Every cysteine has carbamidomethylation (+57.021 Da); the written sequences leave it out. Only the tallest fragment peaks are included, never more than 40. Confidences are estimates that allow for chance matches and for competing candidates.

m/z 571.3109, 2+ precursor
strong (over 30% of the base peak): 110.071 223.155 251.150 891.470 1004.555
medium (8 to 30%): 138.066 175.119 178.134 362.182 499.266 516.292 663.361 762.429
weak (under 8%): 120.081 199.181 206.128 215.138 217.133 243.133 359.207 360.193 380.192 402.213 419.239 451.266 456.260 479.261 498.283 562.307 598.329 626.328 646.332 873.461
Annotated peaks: [(175.119, "y1 +R"), (419.239, "y3 +PF"), (516.292, "y4 +P"), (663.361, "y5 +F"), (762.429, "y6 +V"), (891.470, "y7 +E"), (1004.555, "y8 +I"), (251.150, "b2 +HI"), (380.192, "b3 +E"), (479.261, "b4 +V"), (626.328, "b5 +F"), (402.213, "y3-NH3"), (498.283, "y4-H2O"), (499.266, "y4-NH3"), (646.332, "y5-NH3"), (873.461, "y7-H2O"), (362.182, "b3-H2O"), (223.155, "a2"), (451.266, "a4"), (562.307, "p-H2O++"), (215.138, "IE-CO internal"), (243.133, "IE internal"), (110.071, "imm H"), (120.081, "imm F")]
Peptide call: HIEVFPPFR, probability 0.99
Modified residues: none; Molecular formula: C56H80N14O12; Precursor mass error: -0.7 ppm; Intensity explained: 94%; Cleavages seen: 7 of 8; From protein: Nuclear pore membrane glycoprotein 210-like (NUP210L, Q5VU65); Residues: 1078-1086; Protein's organism: Homo sapiens

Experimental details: The specimen is from Homo sapiens. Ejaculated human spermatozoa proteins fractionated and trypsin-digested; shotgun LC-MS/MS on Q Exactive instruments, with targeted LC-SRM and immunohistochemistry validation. Conditions of this sample: material: ejaculated spermatozoa. The sample was digested using trypsin. Fragmentation technique: HCD.